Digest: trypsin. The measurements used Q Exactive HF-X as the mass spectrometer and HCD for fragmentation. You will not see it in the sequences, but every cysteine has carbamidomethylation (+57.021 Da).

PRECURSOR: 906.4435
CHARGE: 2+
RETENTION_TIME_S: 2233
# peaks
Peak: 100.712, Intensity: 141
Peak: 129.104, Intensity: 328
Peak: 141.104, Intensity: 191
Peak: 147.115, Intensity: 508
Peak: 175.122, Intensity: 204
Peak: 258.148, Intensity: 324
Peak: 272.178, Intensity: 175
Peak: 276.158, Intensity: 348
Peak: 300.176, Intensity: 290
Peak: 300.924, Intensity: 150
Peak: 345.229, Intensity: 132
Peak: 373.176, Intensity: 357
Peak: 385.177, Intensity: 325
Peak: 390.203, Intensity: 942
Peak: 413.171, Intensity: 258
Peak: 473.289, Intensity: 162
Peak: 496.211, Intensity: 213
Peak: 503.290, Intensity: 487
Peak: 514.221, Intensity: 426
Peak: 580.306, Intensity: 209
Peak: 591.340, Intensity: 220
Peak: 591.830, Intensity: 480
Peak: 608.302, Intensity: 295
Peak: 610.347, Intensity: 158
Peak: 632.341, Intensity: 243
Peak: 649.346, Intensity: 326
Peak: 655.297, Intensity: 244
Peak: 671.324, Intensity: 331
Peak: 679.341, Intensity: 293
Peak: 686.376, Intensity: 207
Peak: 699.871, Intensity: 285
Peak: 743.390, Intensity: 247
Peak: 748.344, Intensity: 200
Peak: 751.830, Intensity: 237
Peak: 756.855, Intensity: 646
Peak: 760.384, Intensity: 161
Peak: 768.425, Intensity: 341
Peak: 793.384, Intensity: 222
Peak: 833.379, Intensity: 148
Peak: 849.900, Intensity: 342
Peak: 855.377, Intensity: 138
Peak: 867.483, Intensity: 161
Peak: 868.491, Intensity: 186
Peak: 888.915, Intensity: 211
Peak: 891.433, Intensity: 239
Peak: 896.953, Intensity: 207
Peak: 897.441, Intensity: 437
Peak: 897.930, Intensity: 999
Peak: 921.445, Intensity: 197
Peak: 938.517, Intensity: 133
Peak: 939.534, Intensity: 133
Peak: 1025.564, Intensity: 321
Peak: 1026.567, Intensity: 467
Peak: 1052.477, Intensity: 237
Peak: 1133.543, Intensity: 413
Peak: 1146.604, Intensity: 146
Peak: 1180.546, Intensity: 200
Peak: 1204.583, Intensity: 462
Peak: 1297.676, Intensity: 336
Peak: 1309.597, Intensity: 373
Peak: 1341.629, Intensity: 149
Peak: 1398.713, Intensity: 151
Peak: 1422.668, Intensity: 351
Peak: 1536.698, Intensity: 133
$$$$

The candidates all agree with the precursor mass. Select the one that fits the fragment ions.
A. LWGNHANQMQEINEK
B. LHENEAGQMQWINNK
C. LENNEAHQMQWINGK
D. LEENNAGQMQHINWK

Option A, LWGNHANQMQEINEK.

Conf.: 99%
Marked peaks: 129.104 y1-H2O, 147.115 y1, 258.148 y2-H2O, 272.178 a2, 276.158 y2, 300.176 b2, 373.176 y3-NH3, 390.203 y3, 503.290 y4, 580.306 a5, 608.302 b5, 632.341 y5, 655.297 b11^2+, 671.324 y11^2+, 679.341 b6, 748.344 y13-NH3^2+, 756.855 y13^2+, 760.384 y6, 793.384 b7, 833.379 b14^2+, 849.900 y14^2+, 891.433 y7, 897.441 prec-H2O^2+, 897.930 prec-NH3^2+, 921.445 b8, 1052.477 b9, 1133.543 y9, 1180.546 b10, 1204.583 y10, 1309.597 b11, 1341.629 y11, 1422.668 b12, 1536.698 b13